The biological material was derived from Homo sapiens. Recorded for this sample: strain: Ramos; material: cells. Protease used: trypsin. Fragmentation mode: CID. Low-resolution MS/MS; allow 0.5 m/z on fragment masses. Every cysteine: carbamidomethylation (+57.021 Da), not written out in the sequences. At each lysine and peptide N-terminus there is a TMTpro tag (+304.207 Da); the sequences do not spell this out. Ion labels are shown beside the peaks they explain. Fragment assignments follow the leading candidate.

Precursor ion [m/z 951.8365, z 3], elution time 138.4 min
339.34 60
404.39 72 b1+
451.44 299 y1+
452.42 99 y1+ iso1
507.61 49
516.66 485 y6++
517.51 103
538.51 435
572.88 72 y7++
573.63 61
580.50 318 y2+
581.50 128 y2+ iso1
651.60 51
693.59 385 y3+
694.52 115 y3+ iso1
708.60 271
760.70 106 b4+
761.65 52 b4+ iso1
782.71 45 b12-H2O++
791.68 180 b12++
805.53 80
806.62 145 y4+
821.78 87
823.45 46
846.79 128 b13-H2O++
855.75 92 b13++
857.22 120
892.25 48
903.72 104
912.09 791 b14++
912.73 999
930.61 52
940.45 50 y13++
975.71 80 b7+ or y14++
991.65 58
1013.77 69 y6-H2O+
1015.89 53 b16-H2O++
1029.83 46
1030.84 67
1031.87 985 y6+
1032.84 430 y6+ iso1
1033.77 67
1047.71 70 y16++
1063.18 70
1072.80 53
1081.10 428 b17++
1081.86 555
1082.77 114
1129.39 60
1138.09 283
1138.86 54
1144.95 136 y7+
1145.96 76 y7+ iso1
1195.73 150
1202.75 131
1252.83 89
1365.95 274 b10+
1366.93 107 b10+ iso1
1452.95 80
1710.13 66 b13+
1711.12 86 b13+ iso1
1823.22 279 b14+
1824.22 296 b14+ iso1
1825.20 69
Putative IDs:
1. VLGWGSACDDDTQLPQILEK - 99%
Chemical formula: C113[13C]14H203N27[15N]4O40S
Error: +0.0 ppm
Explained intensity: 61%
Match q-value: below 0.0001
Residues whose order the peaks leave open: L2-W4, G5-A7, C8-D10, D11-T12, P15-Q16